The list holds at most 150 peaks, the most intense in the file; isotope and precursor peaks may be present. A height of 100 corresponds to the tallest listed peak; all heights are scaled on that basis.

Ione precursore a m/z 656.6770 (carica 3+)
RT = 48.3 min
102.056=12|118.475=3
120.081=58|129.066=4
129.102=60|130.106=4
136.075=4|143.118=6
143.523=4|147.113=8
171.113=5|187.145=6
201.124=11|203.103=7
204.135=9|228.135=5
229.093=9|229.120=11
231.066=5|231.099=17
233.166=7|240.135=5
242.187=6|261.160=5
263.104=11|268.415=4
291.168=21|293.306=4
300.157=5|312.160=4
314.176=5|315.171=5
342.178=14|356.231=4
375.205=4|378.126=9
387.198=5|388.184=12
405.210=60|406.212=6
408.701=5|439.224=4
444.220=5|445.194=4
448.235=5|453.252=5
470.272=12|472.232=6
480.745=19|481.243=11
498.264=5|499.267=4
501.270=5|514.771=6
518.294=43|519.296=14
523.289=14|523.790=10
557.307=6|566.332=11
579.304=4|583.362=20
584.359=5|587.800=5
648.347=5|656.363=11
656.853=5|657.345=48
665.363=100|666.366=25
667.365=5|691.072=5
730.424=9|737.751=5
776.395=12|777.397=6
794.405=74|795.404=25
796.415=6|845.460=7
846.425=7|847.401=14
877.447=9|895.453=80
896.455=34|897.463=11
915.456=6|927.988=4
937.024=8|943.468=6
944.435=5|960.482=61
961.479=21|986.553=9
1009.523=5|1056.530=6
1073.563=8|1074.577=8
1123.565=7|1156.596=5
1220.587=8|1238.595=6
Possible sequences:
1) IKNNLFDDLTEFINSGK (confidence 0.99)
PTMs: none; Molecular formula: C88H138N22O29; Bond coverage: 15 of 16; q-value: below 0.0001; Protein's organism: Methanococcus maripaludis
What each peak is:
ion	m/z
y(6)	665.363
y(8)	895.453
y(7)	794.405
b(8)	960.482
y(1)-H2O	129.102
y(4)	405.210
Imm-F	120.081
y(5)	518.294
y(8) M+1	896.455
y(7) M+1	795.404
y(6) M+1	666.366
y(3)	291.168
b(8) M+1	961.479
b(5)	583.362
b(8)^2+	480.745
internal-TE	231.099
y(5) M+1	519.296
internal-NNL	342.178
b(4)	470.272
Imm-E	102.056
y(7)-H2O	776.395
y(4)-NH3	388.184
internal-DL-CO	201.124
internal-DL	229.120
b(8)^2+ M+1	481.243
y(8) M+2	897.463
internal-FD	263.104
b(5)-NH3	566.332
y(2)	204.135
internal-NN	229.093
y(8)-H2O	877.447
b(6)	730.424
y(1)	147.113
b(9)	1073.563
y(11)-H2O	1220.587
internal-LF-CO	233.166
y(10)	1123.565
internal-TE-CO	203.103
b(7)	845.460
y(4) M+1	406.212
y(7)-H2O M+1	777.397
y(11)	1238.595
b(9)-NH3	1056.530
b(2)	242.187
b(8)-NH3	943.468
b(8)-NH3^2+	472.232
b(10)-H2O	1156.596
y(5)-NH3	501.270
y(6) M+2	667.365
y(6)-NH3	648.347
b(4)-NH3	453.252
y(8)^2+	448.235
internal-LF	261.160
internal-NL	228.135
y(4)-H2O	387.198
internal-NLF	375.205
b(3)	356.231
b(10)-NH3^2+	579.304
internal-DDLT	445.194
y(1)-H2O M+1	130.106
y(8)-H2O^2+	439.224

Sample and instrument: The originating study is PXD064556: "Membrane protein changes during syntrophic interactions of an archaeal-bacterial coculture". Species in the dataset: Nitratidesulfovibrio vulgaris str. Hildenborough and Methanococcus maripaludis S2. Conditions of this sample: treatment: monoculture; material: whole cells; medium: CCMA medium, anaerobic, 37 °C; time: stationary phase. The protein sample was treated with trypsin for digestion. Precursors were fragmented using HCD; instrument: Orbitrap Exploris 480.